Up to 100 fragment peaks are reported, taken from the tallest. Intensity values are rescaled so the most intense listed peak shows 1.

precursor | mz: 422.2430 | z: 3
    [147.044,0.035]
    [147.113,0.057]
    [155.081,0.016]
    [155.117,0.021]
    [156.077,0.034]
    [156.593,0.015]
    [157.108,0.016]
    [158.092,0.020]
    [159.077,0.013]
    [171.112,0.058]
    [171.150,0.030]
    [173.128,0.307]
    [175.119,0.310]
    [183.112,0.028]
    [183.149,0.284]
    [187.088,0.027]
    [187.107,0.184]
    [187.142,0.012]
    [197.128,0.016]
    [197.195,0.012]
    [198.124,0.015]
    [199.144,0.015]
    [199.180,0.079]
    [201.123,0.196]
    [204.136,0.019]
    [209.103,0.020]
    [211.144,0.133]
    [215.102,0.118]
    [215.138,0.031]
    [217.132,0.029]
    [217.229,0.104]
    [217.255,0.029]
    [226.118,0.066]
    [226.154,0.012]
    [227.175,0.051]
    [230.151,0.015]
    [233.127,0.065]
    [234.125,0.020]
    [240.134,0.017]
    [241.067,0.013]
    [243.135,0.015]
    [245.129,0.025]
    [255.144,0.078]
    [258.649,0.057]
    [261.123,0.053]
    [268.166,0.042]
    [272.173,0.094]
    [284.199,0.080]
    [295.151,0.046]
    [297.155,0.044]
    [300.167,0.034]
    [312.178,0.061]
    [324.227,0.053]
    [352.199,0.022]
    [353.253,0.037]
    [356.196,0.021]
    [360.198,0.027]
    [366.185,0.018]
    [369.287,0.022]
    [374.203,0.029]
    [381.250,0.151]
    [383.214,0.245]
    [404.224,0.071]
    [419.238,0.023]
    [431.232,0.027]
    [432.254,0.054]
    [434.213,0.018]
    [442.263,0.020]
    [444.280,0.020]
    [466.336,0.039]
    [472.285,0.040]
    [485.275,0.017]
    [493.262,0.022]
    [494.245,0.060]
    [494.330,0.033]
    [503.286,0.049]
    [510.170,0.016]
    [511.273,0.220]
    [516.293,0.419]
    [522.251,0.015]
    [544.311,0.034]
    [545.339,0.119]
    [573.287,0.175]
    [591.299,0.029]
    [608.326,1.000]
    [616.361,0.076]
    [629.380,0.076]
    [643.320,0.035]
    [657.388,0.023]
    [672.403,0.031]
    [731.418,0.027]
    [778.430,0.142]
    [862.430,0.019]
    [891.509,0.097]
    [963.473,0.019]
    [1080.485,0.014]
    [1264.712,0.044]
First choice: YPILGIPQAHR 0.99
PTMs: none
Elemental formula: C59H93N17O14
Calculated mass: 1263.7088 Da
Error: -1.3 ppm
From protein: Mitotic interactor and substrate of PLK1 (MISP, Q8IVT2)
Taxon: Homo sapiens
Order taken from the database: Y1-P2
Fragment annotation: y2++ = 156.593, y1-H2O = 157.108, y1-NH3 = 158.092, y1 = 175.119, a2 = 233.127, b2 = 261.123, internal GIP = 268.166, internal ILG = 284.199, y2-NH3 = 295.151, internal PQA = 297.155, y2 = 312.178, internal PIL = 324.227, b3-H2O = 356.196, y3-NH3 = 366.185, b3 = 374.203, internal PILG = 381.250, y3 = 383.214, internal PQAH = 434.213, y4-H2O = 493.262, y4-NH3 = 494.245, internal PILGI = 494.330, y4 = 511.273, b5 = 544.311, y5-NH3 = 591.299, y5 = 608.326, b6 = 657.388, y7 = 778.430, y8 = 891.509, precursor = 1264.712

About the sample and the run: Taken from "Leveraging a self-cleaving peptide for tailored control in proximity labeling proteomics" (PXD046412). Biological source: Homo sapiens. The proteins had been digested by trypsin. Analysis was carried out on Q Exactive HF. These are deconvoluted peaks, so an ion of higher charge, the precursor included, can appear at its 1+ m/z.